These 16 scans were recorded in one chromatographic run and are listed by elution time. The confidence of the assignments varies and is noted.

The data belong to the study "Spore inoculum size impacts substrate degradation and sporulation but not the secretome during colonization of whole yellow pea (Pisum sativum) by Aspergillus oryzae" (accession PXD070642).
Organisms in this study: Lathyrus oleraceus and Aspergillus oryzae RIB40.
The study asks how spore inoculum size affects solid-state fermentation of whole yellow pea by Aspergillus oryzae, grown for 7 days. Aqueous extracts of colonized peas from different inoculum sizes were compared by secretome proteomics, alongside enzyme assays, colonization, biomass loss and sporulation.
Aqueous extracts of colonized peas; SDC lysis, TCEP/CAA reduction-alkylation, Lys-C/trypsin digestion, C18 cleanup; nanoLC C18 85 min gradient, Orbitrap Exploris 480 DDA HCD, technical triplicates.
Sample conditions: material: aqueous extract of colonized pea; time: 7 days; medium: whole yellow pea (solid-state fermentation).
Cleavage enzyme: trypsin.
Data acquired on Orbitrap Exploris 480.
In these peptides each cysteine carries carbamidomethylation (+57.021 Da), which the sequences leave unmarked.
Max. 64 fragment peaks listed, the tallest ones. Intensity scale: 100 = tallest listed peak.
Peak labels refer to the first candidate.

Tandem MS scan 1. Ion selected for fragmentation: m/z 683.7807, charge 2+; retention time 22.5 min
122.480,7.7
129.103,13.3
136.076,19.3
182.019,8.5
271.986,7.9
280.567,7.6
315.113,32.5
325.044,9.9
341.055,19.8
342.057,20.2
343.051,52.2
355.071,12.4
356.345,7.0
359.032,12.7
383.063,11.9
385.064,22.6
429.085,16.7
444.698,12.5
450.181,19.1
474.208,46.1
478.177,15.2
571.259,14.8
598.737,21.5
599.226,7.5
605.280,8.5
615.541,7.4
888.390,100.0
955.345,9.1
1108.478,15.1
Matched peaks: 888.390 [y(9)], 444.698 [y(9)++], 1108.478 [y(11) +GY], 315.113 [b(3) +CPG], 478.177 [b(4) +Y], 129.103 [y(1)-H2O], 450.181 [a(4)], 136.076 [Imm-Y]
Peptide matches:
  CPGYPADSCGGPK via the M+1 peak: fairly high
Mods: only the fixed ones
Theoretical neutral mass: 1364.5489 Da
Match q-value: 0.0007

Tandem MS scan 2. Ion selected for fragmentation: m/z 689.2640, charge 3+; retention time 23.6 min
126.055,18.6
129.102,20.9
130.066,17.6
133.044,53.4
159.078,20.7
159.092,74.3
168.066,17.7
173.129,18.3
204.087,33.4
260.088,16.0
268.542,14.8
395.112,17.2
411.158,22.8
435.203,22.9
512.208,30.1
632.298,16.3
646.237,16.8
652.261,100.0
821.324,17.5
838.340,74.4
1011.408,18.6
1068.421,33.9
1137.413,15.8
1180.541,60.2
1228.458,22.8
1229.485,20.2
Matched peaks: 435.203 [y(3) +CQK], 652.261 [y(5) +GC], 838.340 [y(6) +W], 159.078 [b(2) +AS], 1011.408 [b(10)], 1068.421 [b(11) +G], 1228.458 [b(12) +C], 129.102 [y(1)-H2O], 821.324 [y(6)-NH3], 411.158 [y(6)-NH3++], 133.044 [Imm-C(cam)], 159.092 [Imm-W]
Peptide matches:
  ASDEHPTGSEGCWGCCQK: fairly high
Mods: only the fixed ones
Theoretical neutral mass: 2064.7724 Da
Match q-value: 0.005
Termini: one end was not made by the enzyme

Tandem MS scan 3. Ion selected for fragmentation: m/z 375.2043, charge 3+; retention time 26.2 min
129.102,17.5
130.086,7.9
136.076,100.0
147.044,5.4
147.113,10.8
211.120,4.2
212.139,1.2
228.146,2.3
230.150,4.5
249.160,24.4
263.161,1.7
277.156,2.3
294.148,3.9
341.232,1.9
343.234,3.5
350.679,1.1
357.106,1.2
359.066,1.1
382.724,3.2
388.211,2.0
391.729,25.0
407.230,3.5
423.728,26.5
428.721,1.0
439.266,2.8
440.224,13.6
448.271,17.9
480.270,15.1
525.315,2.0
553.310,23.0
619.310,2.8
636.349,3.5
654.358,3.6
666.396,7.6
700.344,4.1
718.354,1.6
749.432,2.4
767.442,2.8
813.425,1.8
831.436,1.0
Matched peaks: 147.113 [y(1) +K], 294.148 [y(2) +M(+15.99)], 407.230 [y(3) +I], 619.310 [y(5) +PD], 388.211 [y(6)++ +R], 423.728 [y(7)++ +A], 480.270 [y(8)++ +I], 277.156 [b(2) +YI], 129.102 [y(1)-H2O], 130.086 [y(1)-NH3], 230.150 [y(2)-CH4SO], 343.234 [y(3)-CH4SO], 391.729 [y(7)-CH4SO++], 448.271 [y(8)-CH4SO++], 249.160 [a(2)], 228.146 [internal AR], 341.232 [internal IAR], 440.224 [internal ARPD], 136.076 [Imm-Y]
Peptide matches:
  YIARPDIM(+15.99)K via the M+1 peak: high
Mods: oxidation on M8
Theoretical neutral mass: 1121.5903 Da
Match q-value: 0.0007

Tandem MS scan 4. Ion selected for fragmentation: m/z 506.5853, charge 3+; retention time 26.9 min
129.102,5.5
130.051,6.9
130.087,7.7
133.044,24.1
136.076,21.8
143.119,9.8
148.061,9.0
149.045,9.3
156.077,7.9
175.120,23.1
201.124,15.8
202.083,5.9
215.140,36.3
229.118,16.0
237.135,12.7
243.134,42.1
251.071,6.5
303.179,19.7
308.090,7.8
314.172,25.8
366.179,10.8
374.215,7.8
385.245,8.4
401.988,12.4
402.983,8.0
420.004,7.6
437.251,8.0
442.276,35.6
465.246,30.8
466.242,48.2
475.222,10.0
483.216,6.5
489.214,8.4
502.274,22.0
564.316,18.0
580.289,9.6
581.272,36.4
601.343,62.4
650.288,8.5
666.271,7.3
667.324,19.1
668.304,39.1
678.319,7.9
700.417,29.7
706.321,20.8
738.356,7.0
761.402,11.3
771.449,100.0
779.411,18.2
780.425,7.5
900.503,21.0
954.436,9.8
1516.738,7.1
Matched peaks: 175.120 [y(1) +R], 303.179 [y(2) +Q], 466.242 [y(3) +Y], 581.272 [y(4) +N(+0.98)], 668.304 [y(5) +S], 954.436 [y(9)], 229.118 [b(2) +VE], 465.246 [b(4) +VH], 564.316 [b(5) +V], 779.411 [b(8) +ASG], 650.288 [y(5)-H2O], 761.402 [b(8)-H2O], 201.124 [a(2)], 437.251 [a(4)], 366.179 [internal EVH], 136.076 [Imm-Y]
Peptide matches:
  VEVHVASGASN(+0.98)YQR: medium
  VEVHVASGASNYQR via the M+1 peak: very low
A deamidated peptide is hard to tell from a heavier isotope of the unmodified one.

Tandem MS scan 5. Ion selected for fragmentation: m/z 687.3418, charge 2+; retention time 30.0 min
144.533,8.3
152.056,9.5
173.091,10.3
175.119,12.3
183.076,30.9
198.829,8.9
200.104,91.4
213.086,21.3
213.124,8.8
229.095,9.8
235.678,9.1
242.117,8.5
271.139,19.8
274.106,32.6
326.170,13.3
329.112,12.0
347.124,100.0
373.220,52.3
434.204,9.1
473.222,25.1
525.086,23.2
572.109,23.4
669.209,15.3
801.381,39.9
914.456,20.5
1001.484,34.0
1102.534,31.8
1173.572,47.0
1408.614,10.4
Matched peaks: 175.119 [y(1) +R], 373.220 [y(3) +PT], 801.381 [y(7)], 914.456 [y(8) +I], 1001.484 [y(9) +S], 1102.534 [y(10) +T], 1173.572 [y(11) +A], 200.104 [b(2) +AQ], 271.139 [b(3) +A], 183.076 [b(2)-NH3], 173.091 [internal AT], 213.086 [internal DP], 326.170 [internal IDP]
Peptide matches:
  AQATSIDPTDPTR via the M+1 peak: high
Mods: none
Theoretical neutral mass: 1371.6630 Da
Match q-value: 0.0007

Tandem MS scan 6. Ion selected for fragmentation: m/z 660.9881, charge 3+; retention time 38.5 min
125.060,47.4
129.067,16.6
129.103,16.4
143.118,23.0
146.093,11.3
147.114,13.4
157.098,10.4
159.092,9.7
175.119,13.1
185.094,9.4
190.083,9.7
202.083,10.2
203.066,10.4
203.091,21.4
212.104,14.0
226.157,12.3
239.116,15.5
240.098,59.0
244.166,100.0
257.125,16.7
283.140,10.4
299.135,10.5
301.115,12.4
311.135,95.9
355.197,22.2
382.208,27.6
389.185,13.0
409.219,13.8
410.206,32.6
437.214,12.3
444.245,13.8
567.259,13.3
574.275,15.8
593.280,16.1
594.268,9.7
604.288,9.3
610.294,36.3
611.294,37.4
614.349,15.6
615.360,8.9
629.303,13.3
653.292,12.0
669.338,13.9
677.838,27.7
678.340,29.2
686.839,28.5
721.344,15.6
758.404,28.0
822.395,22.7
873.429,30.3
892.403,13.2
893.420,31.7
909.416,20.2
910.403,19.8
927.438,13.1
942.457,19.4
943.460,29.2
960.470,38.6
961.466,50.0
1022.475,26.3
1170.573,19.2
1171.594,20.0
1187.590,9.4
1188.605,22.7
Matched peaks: 147.114 [y(1) +K], 244.166 [y(2) +P], 444.245 [y(4) +AE], 614.349 [y(6) +GL], 758.404 [y(8) +GS], 873.429 [y(9) +D], 437.214 [y(9)++], 960.470 [y(10) +S], 1187.590 [y(13) +GGL], 257.125 [b(2) +QQ], 129.103 [y(1)-H2O], 226.157 [y(2)-H2O], 355.197 [y(3)-H2O], 942.457 [y(10)-H2O], 1170.573 [y(13)-NH3], 239.116 [b(2)-H2O], 240.098 [b(2)-NH3], 311.135 [b(3)-NH3], 409.219 [b(4)-H2O], 410.206 [b(4)-NH3], 610.294 [b(6)-H2O], 202.083 [internal SN], 203.066 [internal SD], 212.104 [internal NP], 299.135 [internal SNP]
Peptide matches:
  QQAVSNPS(-18.01)GGLSDGSGLAEPK: low
  QQAVS(-18.01)NPSGGLSDGSGLAEPK: low
The peaks do not settle the modification site.

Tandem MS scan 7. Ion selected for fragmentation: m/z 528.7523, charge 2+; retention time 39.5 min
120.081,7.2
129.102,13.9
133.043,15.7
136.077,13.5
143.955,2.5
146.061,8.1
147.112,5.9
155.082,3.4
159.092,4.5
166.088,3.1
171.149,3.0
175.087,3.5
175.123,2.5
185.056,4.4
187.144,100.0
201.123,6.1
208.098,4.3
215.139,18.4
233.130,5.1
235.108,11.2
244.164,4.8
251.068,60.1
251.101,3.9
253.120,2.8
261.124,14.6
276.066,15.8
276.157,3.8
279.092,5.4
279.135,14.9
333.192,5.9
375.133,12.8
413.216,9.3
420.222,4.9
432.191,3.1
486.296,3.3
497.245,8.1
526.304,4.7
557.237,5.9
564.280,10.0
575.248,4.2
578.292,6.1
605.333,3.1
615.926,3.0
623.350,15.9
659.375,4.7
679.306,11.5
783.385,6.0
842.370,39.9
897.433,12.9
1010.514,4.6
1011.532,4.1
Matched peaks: 147.112 [y(1) +K], 333.192 [y(2) +W], 420.222 [y(3) +S], 564.280 [y(5) +GS], 679.306 [y(6) +D], 842.370 [y(7) +Y], 215.139 [b(2) +TI], 129.102 [y(1)-H2O], 187.144 [a(2)], 136.077 [Imm-Y], 159.092 [Imm-W]
Peptide matches:
  TIYDGSSWK: high
Mods: none
Theoretical neutral mass: 1055.4924 Da
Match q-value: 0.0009
Termini: one end was not made by the enzyme

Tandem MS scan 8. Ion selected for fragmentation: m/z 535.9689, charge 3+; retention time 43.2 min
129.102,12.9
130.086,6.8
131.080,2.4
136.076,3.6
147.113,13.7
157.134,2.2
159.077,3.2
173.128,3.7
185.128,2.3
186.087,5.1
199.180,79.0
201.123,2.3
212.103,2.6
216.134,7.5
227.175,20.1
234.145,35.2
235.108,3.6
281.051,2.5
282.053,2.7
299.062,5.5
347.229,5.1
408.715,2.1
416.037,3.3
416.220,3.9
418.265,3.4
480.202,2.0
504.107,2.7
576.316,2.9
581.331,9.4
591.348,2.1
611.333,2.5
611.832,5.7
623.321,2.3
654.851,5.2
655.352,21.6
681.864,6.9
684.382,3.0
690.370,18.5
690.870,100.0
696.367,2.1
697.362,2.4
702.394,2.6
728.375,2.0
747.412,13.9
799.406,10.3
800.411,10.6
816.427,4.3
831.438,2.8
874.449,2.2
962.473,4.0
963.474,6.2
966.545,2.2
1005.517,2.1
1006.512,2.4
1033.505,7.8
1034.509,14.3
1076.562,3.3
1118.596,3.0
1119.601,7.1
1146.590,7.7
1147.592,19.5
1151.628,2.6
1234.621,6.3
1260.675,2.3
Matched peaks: 147.113 [y(1) +K], 234.145 [y(2) +S], 347.229 [y(3) +I], 418.265 [y(4) +A], 581.331 [y(5) +Y], 611.333 [y(11)++], 654.851 [y(12)++ +S], 690.370 [y(13)++ +A], 227.175 [b(2) +LI], 129.102 [y(1)-H2O], 130.086 [y(1)-NH3], 216.134 [y(2)-H2O], 201.123 [y(4)-NH3++], 681.864 [y(13)-NH3++], 199.180 [a(2)], 136.076 [Imm-Y]
Peptide matches:
  LIASANAIRN(+0.98)YAISK: fairly high
  LIASAN(+0.98)AIRNYAISK: very low
The peaks do not settle the modification site.
Mods: deamidation on N10
Theoretical neutral mass: 1604.8886 Da
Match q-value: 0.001

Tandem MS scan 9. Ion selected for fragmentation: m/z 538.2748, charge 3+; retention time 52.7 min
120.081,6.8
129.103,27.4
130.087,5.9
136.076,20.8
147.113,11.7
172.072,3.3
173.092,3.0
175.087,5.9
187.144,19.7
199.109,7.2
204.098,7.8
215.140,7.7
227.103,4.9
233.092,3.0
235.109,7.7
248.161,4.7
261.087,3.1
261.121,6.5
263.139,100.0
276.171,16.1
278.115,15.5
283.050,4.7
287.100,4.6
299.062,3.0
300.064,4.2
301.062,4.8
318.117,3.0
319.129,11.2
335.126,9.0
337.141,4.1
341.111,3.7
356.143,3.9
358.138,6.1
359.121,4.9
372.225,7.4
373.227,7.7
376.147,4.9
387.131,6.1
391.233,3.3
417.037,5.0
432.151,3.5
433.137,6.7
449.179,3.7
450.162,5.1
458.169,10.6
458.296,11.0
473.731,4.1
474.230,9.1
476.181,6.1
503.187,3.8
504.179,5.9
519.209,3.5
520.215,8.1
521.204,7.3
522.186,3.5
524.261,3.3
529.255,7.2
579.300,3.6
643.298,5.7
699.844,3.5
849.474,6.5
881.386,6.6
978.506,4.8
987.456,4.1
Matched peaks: 881.386 [y(7)], 643.298 [y(11)++], 699.844 [y(12)++ +L], 215.140 [b(2) +TL], 187.144 [a(2)], 120.081 [Imm-F]
Peptide matches:
  TLLGTFVENHDNPR: very low

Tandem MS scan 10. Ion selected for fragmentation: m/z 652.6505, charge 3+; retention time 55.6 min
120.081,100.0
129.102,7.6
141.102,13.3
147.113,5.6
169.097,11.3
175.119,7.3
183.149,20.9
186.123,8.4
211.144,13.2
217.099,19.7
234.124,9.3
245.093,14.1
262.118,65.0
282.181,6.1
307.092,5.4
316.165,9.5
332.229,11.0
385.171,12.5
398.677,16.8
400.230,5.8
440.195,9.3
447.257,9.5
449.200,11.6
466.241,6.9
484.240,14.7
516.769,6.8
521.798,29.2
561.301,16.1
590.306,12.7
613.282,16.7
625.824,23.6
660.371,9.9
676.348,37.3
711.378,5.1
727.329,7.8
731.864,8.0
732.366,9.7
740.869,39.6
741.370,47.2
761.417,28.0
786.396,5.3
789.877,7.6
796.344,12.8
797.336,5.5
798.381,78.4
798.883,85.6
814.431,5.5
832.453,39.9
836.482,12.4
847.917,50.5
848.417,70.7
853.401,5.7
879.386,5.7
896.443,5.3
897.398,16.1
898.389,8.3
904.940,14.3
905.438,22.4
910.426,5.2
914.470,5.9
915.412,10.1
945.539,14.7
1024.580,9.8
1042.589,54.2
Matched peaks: 175.119 [y(1) +R], 400.230 [y(3) +PQ], 466.241 [y(8)++], 516.769 [y(9)++ +T], 590.306 [y(10)++ +F], 625.824 [y(11)++ +A], 676.348 [y(12)++ +T], 740.869 [y(13)++ +E], 798.381 [y(14)++ +D], 847.917 [y(15)++ +V], 904.940 [y(16)++ +N], 262.118 [b(2) +FN], 786.396 [y(6)-NH3], 731.864 [y(13)-H2O++], 245.093 [b(2)-NH3], 234.124 [a(2)], 449.200 [internal ETAF], 120.081 [Imm-F], 732.366 [y(13)-H2O++ 13C], 741.370 [y(13)++ 13C], 798.883 [y(14)++ 13C], 848.417 [y(15)++ 13C], 905.438 [y(16)++ 13C]
Peptide matches:
  FNVDETAFTGAW(+3.99)GRPQR: fairly high
Mods: oxidation to kynurenine on W12
Theoretical neutral mass: 1954.9286 Da
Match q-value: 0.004

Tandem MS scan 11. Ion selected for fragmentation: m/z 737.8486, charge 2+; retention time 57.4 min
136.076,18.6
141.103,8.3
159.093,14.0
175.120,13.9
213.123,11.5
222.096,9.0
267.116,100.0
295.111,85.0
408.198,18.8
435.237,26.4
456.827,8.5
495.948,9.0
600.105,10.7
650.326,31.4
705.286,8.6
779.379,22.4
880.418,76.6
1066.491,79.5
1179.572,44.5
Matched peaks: 175.120 [y(1) +R], 435.237 [y(3) +PY], 650.326 [y(5) +SQ], 779.379 [y(6) +E], 880.418 [y(7) +T], 1066.491 [y(8) +W], 1179.572 [y(9) +I], 295.111 [b(2) +MY], 408.198 [b(3) +I], 267.116 [a(2)], 136.076 [Imm-Y], 159.093 [Imm-W]
Peptide matches:
  MYIWTESQPYR via the M+1 peak: high
Mods: none
Theoretical neutral mass: 1472.6758 Da
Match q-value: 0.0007

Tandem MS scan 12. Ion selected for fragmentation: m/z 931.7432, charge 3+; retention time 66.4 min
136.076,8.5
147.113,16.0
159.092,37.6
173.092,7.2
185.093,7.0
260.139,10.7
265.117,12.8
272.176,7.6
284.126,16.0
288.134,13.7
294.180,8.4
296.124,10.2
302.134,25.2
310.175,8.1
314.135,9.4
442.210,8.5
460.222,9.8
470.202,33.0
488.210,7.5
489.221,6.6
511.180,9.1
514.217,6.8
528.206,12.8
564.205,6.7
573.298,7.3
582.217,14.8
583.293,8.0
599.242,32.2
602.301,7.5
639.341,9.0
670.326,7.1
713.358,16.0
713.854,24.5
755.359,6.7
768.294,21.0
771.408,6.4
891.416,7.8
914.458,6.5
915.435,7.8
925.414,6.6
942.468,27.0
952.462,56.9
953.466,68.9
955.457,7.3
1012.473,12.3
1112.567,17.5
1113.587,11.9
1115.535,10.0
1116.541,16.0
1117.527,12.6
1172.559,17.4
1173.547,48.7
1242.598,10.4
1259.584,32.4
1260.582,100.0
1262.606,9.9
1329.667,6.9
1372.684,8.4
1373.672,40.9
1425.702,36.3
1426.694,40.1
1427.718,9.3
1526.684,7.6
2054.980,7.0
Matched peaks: 147.113 [y(1) +K], 294.180 [y(2) +F], 771.408 [y(7)], 942.468 [y(9) +GN], 1112.567 [y(11) +GL], 1425.702 [y(14) +PSE], 713.358 [y(14)++], 1012.473 [y(20)++], 768.294 [b(6)], 265.117 [a(2)], 925.414 [precursor-NH3+++], 136.076 [Imm-Y], 713.854 [y(14)++ 13C], 1426.694 [y(14) 13C]
Peptide matches:
  EYSDCIPSDNNAPSEGLGNSFTAAFK via the M+2 peak: fairly high
Mods: only the fixed ones
Theoretical neutral mass: 2790.2079 Da
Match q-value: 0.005

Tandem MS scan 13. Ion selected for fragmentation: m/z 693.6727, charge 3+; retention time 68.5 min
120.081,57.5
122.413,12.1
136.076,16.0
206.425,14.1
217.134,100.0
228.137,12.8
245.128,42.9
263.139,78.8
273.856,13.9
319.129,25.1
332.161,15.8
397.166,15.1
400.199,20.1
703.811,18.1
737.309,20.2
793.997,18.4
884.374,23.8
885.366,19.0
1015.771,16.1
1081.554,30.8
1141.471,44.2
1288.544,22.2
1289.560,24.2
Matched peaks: 1081.554 [y(9)], 397.166 [b(3) +VHC], 737.309 [b(7)], 884.374 [b(8) +F], 120.081 [Imm-F], 136.076 [Imm-Y]
Peptide matches:
  VHCPGADFINSLQTDYLK via the M+1 peak: low

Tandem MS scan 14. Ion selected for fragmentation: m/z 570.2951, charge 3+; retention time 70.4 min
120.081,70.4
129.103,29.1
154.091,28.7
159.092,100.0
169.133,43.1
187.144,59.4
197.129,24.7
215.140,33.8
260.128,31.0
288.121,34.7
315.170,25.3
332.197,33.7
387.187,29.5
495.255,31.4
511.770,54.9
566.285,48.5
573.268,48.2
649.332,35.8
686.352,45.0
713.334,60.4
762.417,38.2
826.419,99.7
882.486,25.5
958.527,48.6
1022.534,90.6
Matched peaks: 332.197 [y(3) +GQK], 495.255 [y(4) +Y], 566.285 [y(5) +A], 713.334 [y(6) +M(+15.99)], 826.419 [y(7) +L], 1022.534 [y(9) +PV], 511.770 [y(9)++], 215.140 [b(2) +IT], 686.352 [b(6)], 882.486 [b(8) +PV], 129.103 [y(1)-H2O], 315.170 [y(3)-NH3], 649.332 [y(6)-CH4SO], 762.417 [y(7)-CH4SO], 197.129 [b(2)-H2O], 187.144 [a(2)], 288.121 [internal TGE], 387.187 [internal TGEV], 159.092 [Imm-W]
Peptide matches:
  ITGEVWPVLM(+15.99)AYGQK via the M+1 peak: high
Mods: oxidation on M10
Theoretical neutral mass: 1706.8702 Da
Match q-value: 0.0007

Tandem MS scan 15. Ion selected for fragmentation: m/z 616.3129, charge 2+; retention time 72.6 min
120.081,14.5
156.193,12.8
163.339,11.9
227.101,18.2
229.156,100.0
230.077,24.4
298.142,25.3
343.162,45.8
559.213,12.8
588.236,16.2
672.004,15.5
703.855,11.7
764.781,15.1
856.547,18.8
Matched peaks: 229.156 [y(2) +PL], 230.077 [b(2) +ND], 343.162 [b(3) +I], 227.101 [internal PE], 298.142 [internal PEA]
Peptide matches:
  NDILPEAYSPL: medium

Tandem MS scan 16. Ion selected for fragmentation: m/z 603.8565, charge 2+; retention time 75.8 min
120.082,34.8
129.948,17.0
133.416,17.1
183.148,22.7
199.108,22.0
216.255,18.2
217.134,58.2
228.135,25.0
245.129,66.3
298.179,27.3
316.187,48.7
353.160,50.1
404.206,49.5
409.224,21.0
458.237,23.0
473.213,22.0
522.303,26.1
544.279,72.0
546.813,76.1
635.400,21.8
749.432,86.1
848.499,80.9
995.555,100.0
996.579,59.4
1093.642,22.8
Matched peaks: 409.224 [y(3) +AYR], 522.303 [y(4) +I], 749.432 [y(6) +NI], 848.499 [y(7) +V], 546.813 [y(9)++ +PF], 183.148 [a(2)], 217.134 [internal PF-CO], 228.135 [internal NI], 245.129 [internal PF], 458.237 [internal PFVN], 120.082 [Imm-F]
Peptide matches:
  IPFVNIIAYR via the M+1 peak: high
Mods: none
Theoretical neutral mass: 1204.6968 Da
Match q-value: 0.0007